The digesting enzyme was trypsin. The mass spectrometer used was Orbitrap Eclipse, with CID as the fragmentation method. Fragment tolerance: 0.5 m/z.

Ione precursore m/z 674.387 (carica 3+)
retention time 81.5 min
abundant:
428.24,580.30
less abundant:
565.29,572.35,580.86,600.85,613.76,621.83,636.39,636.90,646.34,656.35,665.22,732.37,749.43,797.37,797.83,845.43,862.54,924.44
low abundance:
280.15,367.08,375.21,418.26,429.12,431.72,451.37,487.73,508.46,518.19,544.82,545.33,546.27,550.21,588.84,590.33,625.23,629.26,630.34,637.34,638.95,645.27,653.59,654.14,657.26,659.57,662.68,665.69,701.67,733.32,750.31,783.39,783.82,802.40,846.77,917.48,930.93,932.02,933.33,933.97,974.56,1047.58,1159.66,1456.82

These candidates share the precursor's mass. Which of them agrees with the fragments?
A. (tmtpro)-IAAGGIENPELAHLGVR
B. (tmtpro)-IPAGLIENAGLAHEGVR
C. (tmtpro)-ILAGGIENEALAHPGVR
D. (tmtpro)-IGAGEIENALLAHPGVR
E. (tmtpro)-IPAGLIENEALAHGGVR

D
Matched b and y ion counts: 4 for A, 3 for B, 12 for C, 21 for D and 3 for E.

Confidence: almost certain, 99%
Fragment ions: 428.24 -> y4, 565.29 -> y5, 636.39 -> y6, 749.43 -> y7, 375.21 -> y7(2+), 862.54 -> y8, 431.72 -> y8(2+), 1047.58 -> y10, 588.84 -> y11(2+), 645.27 -> y12(2+), 802.40 -> y16(2+), 418.26 -> b1, 732.37 -> b5, 845.43 -> b6, 974.56 -> b7, 487.73 -> b7(2+), 544.82 -> b8(2+), 1159.66 -> b9, 580.30 -> b9(2+), 1456.82 -> b12, 797.83 -> b13(2+), 924.44 -> b16(2+), 429.12 -> y4 isotope, 733.32 -> b5 isotope, 750.31 -> y7 isotope